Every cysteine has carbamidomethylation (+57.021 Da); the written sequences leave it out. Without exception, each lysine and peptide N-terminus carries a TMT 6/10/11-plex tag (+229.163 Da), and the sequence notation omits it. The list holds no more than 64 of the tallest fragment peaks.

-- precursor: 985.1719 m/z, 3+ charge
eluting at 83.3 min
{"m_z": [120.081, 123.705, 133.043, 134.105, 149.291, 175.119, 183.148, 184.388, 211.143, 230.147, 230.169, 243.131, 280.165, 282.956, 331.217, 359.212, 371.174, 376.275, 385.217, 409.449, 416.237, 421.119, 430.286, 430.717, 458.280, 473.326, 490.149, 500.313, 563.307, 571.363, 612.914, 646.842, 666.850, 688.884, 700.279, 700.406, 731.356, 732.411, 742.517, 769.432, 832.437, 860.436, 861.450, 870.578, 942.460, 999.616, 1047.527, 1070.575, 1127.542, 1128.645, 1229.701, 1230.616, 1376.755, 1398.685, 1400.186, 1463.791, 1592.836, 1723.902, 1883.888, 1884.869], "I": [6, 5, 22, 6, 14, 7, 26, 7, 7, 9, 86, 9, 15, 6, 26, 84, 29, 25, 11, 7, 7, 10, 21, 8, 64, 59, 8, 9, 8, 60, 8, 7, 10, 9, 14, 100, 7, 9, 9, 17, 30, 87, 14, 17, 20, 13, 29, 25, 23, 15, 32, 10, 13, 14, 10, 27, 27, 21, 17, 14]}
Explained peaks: 376.275 is y1 +K, 473.326 is y2 +P, 742.517 is y4 +LR, 870.578 is y5 +Q, 999.616 is y6 +E, 500.313 is y6++, 1128.645 is y7 +E, 1229.701 is y8 +T, 1376.755 is y9 +F, 688.884 is y9++, 1463.791 is y10 +S, 732.411 is y10++, 1592.836 is y11 +E, 1723.902 is y12 +M, 1883.888 is y13 +C, 942.460 is y13++, 1047.527 is y15++ +PI, 1127.542 is y16++ +C, 359.212 is b1 +E, 458.280 is b2 +V, 571.363 is b3 +L, 700.406 is b4 +E, 860.436 is b5 +C, 1070.575 is b7 +PI, 1230.616 is b8 +C, 331.217 is a1, 430.286 is a2, 832.437 is a5, 183.148 is PI-CO internal, 211.143 is PI internal, 243.131 is LE internal, 371.174 is CPI internal, 421.119 is CME internal, 120.081 is imm(F), 133.043 is imm(C(cam)), 230.169 is whole tag
Suggested sequence: EVLECPICMESFTEEQLRPK [0.99]
Modifications: only the fixed ones
Calculated monoisotopic mass: 2952.4801 Da
Mass error: +4.7 ppm
Intensity explained: 82%
Order not fixed by the main ion series: P6-I7, L17-R18

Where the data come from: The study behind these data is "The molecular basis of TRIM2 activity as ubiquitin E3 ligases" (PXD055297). Species in the dataset: Homo sapiens and Mus musculus. Sample details: method: TMT isobaric labelling, high pH reversed-phase fractionation, nanoLC-MS/MS DDA; fraction: fraction 11. Proteolysis: trypsin. Fragmentation = HCD.